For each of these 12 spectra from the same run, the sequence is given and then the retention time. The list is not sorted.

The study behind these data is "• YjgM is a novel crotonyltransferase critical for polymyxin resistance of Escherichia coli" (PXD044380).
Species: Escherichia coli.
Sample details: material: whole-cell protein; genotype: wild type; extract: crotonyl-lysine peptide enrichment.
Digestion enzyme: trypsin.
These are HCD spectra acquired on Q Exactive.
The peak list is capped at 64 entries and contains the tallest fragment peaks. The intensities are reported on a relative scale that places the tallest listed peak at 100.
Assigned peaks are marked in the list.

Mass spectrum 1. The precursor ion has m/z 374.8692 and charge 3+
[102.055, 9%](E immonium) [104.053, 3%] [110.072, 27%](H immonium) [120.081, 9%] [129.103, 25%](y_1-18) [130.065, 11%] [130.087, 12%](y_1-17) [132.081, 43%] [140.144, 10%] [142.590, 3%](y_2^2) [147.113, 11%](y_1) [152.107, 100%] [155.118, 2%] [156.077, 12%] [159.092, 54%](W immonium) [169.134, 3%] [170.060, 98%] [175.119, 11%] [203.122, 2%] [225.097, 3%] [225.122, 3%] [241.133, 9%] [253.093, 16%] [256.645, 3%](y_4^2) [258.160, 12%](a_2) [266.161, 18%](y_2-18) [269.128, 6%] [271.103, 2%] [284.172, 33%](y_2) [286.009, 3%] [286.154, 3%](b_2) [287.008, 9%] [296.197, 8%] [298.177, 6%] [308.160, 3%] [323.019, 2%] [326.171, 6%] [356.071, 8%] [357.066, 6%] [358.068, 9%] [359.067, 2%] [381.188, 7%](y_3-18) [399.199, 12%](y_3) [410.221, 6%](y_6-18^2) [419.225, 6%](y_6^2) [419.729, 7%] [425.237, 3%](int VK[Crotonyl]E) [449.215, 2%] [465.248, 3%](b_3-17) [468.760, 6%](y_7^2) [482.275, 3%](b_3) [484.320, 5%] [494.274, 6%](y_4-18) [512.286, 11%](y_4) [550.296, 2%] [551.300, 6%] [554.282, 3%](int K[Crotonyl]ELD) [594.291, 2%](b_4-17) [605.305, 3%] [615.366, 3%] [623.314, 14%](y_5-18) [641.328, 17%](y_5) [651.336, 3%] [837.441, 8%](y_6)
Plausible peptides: {"WVK[Crotonyl]ELDHK": 0.99}
RT (min): 12.5

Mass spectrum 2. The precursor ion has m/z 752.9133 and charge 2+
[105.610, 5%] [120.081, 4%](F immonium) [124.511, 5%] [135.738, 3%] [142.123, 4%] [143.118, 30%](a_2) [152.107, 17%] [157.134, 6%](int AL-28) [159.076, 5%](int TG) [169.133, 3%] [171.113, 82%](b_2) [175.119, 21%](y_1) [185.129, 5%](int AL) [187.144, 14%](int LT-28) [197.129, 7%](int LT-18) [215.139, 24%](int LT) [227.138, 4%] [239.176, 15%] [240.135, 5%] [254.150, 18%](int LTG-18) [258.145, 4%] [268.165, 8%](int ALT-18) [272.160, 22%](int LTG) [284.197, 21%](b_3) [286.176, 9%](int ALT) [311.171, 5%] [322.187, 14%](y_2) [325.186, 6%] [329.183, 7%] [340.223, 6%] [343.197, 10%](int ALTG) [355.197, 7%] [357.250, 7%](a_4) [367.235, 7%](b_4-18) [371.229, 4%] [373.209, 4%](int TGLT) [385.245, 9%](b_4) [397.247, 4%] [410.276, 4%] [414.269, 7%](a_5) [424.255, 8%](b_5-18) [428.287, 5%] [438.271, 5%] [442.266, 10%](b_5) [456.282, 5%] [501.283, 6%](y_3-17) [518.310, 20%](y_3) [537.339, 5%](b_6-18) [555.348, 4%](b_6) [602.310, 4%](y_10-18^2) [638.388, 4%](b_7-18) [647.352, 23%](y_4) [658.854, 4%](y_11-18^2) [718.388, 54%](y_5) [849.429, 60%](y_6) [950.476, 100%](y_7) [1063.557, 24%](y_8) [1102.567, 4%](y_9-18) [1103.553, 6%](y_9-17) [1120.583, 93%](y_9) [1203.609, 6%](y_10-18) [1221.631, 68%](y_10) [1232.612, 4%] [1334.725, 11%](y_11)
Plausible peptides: {"VALTGLTMAEK[Crotonyl]FR": 0.99}
RT (min): 41.5

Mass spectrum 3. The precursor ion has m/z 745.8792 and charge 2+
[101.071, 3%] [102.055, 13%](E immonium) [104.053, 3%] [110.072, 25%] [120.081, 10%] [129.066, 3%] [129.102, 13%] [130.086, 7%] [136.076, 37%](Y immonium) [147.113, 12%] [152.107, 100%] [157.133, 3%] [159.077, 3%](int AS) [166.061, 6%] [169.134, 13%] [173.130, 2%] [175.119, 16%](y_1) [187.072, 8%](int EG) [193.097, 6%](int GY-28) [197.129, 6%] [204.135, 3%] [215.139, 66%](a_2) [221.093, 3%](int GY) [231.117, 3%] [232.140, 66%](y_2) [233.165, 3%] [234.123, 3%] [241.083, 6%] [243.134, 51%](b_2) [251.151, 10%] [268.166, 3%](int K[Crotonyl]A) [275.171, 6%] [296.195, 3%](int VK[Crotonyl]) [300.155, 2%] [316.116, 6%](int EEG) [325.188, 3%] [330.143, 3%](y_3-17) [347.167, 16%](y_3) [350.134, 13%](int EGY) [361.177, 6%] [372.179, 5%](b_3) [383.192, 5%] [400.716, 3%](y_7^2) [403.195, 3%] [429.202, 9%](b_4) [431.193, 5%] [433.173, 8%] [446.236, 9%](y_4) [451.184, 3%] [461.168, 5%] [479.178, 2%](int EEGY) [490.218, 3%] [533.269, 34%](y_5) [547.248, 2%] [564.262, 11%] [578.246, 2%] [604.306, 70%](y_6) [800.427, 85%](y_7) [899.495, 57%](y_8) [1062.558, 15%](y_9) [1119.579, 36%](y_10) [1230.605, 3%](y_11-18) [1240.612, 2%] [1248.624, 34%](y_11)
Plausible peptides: {"LEEGYVK[Crotonyl]ASVDGR": 0.99}
RT (min): 19.0

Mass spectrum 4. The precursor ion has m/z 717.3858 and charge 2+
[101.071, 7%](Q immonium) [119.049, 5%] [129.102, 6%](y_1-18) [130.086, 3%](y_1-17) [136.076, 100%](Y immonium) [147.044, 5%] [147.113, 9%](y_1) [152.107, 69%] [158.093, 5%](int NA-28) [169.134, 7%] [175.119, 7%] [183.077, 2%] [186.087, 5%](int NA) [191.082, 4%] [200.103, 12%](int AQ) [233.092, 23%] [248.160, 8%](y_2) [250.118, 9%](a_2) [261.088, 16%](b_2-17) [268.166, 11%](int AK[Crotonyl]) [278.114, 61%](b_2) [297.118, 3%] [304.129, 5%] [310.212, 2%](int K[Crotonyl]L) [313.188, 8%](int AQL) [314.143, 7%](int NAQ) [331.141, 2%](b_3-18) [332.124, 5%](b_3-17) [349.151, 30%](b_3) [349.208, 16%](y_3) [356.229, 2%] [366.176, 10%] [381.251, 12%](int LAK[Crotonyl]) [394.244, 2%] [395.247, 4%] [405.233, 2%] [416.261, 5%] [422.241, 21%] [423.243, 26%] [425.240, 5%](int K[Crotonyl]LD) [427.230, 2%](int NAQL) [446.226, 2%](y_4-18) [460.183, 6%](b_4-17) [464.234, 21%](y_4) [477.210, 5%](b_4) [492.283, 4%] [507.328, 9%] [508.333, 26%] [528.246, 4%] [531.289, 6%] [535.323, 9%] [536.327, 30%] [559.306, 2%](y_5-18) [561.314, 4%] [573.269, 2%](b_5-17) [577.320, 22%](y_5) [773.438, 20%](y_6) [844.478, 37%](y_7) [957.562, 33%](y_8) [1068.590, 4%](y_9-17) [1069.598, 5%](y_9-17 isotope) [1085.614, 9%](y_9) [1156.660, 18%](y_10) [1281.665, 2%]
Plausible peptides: {"YNAQLAK[Crotonyl]LDTTK": 0.99}
RT (min): 20.2

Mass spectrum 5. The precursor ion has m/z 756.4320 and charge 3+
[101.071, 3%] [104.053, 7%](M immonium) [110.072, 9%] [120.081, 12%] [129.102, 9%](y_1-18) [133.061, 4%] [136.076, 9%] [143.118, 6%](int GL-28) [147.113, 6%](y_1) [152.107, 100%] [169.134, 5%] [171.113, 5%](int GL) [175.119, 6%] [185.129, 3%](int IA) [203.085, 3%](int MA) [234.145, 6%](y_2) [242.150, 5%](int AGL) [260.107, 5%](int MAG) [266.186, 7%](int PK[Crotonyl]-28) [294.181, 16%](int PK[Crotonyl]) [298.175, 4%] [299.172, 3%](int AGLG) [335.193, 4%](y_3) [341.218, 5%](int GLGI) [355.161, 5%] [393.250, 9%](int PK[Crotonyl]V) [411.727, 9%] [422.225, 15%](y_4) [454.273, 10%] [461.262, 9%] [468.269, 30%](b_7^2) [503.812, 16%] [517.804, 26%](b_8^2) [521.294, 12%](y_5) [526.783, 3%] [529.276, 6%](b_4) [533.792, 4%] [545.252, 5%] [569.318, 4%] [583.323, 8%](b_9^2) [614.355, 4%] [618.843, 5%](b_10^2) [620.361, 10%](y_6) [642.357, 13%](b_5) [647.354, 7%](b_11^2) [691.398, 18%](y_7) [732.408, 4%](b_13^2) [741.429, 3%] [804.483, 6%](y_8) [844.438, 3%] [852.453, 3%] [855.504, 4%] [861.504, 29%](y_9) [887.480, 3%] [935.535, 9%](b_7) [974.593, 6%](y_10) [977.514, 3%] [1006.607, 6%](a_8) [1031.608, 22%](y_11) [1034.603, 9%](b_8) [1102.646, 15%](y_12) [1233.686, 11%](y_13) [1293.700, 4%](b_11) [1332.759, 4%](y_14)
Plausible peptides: {"RKDELPK[Crotonyl]VMAGLGIAVVSTSK": 0.99}
RT (min): 40.8

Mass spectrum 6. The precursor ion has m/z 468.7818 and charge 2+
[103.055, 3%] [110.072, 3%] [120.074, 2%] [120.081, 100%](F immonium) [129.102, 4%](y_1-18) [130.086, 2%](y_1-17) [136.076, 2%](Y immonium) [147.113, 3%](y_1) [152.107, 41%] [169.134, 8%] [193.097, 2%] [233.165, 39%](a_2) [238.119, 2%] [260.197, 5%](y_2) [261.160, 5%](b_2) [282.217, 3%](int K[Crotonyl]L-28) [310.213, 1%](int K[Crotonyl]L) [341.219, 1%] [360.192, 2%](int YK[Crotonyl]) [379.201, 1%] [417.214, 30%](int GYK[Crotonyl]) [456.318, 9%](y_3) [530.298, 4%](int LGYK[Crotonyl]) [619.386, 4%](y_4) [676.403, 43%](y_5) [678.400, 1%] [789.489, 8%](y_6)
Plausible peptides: {"FLGYK[Crotonyl]LK": 0.99}
RT (min): 24.2

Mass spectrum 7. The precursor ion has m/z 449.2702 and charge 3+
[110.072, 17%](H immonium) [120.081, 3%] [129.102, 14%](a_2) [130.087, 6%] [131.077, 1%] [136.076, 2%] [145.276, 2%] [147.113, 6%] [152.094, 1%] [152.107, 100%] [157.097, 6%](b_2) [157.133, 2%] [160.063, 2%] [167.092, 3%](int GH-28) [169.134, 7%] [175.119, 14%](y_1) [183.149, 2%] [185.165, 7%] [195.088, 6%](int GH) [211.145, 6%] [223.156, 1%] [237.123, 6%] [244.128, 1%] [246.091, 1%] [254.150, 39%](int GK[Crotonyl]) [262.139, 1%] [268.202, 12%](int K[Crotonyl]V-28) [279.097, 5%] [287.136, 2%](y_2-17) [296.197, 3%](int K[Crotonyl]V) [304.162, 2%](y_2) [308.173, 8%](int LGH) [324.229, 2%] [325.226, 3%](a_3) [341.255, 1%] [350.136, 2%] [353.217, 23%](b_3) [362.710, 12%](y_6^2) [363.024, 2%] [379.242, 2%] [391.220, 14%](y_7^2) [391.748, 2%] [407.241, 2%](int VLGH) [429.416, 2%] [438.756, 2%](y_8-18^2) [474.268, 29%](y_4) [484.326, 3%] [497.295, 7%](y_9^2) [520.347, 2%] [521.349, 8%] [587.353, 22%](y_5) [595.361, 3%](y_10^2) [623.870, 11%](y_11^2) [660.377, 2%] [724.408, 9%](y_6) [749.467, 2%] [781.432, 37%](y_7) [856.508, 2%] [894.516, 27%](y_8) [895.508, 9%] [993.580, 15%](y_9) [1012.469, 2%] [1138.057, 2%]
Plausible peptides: {"VGK[Crotonyl]VLGHLGLER": 0.99}
RT (min): 24.4

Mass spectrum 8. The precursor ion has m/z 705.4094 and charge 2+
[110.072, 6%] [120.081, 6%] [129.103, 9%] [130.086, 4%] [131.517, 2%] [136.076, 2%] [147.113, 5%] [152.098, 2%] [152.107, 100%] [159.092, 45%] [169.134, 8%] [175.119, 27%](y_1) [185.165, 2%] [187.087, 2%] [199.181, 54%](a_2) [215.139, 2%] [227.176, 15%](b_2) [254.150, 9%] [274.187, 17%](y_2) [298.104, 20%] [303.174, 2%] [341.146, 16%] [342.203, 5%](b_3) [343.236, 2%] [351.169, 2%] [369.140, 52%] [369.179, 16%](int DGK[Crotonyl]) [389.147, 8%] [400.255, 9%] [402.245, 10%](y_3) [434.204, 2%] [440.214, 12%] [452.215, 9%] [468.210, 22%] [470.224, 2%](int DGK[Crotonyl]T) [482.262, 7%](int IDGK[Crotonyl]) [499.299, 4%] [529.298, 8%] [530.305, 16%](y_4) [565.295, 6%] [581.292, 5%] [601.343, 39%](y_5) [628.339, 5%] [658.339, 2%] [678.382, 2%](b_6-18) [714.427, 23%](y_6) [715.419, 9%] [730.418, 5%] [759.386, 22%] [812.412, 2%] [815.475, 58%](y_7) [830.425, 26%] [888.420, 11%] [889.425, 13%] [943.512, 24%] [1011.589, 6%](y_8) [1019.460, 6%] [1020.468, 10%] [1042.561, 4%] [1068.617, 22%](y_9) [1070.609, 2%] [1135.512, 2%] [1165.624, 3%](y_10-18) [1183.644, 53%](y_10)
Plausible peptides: {"IIDGK[Crotonyl]TIAQQVR": 0.99}
RT (min): 23.6

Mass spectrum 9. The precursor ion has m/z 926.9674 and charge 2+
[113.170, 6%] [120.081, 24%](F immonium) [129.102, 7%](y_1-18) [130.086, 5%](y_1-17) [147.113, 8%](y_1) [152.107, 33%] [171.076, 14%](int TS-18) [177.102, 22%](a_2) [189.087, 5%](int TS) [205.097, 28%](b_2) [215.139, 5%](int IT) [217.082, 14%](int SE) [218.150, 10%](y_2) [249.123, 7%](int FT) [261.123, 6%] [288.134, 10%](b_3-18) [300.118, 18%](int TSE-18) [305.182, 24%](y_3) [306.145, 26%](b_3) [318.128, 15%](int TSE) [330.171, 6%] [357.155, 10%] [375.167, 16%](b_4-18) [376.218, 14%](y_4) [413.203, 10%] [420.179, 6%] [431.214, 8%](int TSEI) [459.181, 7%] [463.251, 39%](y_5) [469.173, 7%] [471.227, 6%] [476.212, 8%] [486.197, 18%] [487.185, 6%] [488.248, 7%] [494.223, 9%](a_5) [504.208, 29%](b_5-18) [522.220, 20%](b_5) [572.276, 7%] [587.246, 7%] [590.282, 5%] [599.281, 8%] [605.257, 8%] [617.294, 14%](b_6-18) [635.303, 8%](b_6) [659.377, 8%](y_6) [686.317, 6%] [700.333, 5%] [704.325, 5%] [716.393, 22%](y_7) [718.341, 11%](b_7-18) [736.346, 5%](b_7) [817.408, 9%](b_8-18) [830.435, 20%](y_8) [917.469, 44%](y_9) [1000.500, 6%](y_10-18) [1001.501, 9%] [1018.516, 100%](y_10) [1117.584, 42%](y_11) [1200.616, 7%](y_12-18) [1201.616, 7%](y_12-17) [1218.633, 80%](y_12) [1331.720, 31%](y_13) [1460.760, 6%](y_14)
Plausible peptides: {"GFTSEITVTSNGK[Crotonyl]SASAK": 0.99}
RT (min): 20.9

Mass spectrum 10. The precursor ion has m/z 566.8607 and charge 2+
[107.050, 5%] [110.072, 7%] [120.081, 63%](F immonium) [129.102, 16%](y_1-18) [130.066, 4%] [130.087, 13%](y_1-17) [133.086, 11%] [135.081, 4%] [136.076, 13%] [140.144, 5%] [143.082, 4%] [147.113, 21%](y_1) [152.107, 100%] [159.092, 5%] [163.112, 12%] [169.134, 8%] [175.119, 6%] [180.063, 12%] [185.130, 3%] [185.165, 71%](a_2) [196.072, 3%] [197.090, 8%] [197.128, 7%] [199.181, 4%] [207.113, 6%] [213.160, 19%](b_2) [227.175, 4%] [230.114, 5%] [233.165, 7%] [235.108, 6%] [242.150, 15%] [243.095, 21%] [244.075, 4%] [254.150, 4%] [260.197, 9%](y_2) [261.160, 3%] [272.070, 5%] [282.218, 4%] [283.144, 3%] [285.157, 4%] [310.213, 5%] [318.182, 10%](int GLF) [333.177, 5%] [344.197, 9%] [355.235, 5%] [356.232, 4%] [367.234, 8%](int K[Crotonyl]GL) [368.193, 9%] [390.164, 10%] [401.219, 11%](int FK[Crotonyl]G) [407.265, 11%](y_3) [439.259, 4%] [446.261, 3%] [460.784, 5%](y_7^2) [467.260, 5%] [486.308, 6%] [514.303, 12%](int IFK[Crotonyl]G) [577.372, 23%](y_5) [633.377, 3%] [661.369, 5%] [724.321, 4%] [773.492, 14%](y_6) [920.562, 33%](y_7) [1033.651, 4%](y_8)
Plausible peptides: {"VIFK[Crotonyl]GLFIK": 0.99}
RT (min): 44.2

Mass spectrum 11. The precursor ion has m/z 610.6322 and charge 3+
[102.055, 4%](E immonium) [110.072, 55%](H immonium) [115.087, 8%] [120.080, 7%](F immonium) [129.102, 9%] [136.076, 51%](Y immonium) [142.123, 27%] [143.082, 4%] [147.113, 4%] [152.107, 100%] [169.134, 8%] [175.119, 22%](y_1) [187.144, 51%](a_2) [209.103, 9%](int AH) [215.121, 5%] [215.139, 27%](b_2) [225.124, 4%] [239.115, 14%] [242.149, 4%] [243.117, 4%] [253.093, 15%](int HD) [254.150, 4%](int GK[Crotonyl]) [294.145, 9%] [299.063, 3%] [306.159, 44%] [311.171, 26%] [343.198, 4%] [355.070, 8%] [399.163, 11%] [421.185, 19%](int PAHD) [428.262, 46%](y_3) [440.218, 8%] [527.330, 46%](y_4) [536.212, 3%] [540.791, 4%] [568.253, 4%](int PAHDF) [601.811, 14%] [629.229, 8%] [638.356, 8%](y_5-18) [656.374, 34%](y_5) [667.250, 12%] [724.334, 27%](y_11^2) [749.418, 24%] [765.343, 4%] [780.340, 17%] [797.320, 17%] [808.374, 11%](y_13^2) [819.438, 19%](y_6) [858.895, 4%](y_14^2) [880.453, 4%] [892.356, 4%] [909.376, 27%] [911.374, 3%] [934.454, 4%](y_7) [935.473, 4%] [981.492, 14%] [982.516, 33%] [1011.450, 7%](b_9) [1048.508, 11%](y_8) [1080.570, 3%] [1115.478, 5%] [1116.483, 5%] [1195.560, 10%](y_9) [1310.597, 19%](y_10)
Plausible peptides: {"ITPAHDFNDYEVGK[Crotonyl]R": 0.99}
RT (min): 18.3

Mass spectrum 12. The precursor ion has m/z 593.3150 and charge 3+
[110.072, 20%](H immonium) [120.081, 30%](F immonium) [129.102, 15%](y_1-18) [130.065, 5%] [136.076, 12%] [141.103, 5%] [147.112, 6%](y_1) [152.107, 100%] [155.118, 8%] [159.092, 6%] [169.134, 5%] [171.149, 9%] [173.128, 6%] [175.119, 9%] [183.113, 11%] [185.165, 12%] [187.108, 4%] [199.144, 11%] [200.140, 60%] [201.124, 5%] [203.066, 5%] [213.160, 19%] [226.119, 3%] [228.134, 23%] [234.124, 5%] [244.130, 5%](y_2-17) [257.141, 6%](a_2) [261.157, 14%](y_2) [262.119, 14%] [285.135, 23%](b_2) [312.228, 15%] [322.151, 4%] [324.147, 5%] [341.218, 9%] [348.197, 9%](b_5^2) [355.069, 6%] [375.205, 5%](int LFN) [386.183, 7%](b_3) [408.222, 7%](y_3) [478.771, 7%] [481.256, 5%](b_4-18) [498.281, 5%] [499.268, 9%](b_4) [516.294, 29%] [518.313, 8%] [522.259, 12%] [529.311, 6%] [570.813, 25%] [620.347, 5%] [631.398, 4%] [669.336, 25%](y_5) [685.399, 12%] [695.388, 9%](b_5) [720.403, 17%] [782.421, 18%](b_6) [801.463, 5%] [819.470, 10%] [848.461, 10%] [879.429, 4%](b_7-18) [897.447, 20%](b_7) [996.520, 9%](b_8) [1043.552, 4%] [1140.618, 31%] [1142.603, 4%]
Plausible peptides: {"HFTLK[Crotonyl]SDVLFNFNK": 0.99}
Probable co-eluting peptide: NILVVVPSHVFGEVLR [z=3] - 175.119: y_1, 228.134: b_2, 341.218: b_3, 720.403: y_6, 819.470: y_7, 1140.618: y_10
RT (min): 43.1